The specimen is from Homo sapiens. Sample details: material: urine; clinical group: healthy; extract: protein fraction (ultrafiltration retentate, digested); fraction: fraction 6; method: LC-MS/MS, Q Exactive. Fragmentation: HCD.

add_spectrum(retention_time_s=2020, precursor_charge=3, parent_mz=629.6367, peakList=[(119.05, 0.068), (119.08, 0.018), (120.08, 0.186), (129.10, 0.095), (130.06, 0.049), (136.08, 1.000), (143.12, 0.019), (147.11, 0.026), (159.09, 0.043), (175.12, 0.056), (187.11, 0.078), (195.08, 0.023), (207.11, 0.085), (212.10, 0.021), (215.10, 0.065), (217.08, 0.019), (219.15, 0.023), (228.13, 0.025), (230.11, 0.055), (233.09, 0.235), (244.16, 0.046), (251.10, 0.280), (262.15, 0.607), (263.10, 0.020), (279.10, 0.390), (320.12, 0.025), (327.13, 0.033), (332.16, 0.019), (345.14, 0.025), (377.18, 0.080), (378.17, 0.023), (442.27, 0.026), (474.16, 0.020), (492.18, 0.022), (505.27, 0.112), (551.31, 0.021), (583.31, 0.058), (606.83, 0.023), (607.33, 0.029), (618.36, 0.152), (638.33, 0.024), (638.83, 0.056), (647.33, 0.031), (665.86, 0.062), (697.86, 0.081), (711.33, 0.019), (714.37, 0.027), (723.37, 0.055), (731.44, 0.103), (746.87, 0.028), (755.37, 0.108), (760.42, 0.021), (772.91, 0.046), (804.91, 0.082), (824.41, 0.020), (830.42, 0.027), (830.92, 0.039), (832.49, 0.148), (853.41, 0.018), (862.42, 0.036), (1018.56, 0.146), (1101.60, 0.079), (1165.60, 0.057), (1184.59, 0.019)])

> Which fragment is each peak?
Imm-Y = 136.08, Imm-W = 159.09, y1 = 175.12, int. DV-CO = 187.11, int. TQ-H2O = 212.10, int. DV = 215.10, int. DT = 217.08, int. TQ = 230.11, a2 = 251.10, y2 = 262.15, b2 = 279.10, int. DTQ-H2O = 327.13, int. DTQ = 345.14, y3 = 377.18, int. DTQM[Oxidation] = 492.18, y4 = 505.27, y9-CH4SO²⁺ = 551.31, y9²⁺ = 583.31, y5 = 618.36, y10-H2O²⁺ = 638.33, y10-NH3²⁺ = 638.83, y10²⁺ = 647.33, y11-CH4SO²⁺ = 665.86, y11²⁺ = 697.86, y12-CH4SO²⁺ = 723.37, y6 = 731.44, y12²⁺ = 755.37, y13-CH4SO²⁺ = 772.91, y13²⁺ = 804.91, y14-CH4SO²⁺ = 830.42, y14-CH4SO²⁺+i = 830.92, y7 = 832.49, y14-H2O²⁺ = 853.41, y14²⁺ = 862.42, y8 = 1018.56, y9-CH4SO = 1101.60, y9 = 1165.60

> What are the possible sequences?
YDVDTQM[Oxidation]WTILKDSR, 99%

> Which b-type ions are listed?
b2.

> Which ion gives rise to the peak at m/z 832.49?
What appears at m/z 832.49 is y7, namely the last 7 residues (TILKDSR), charge 1+.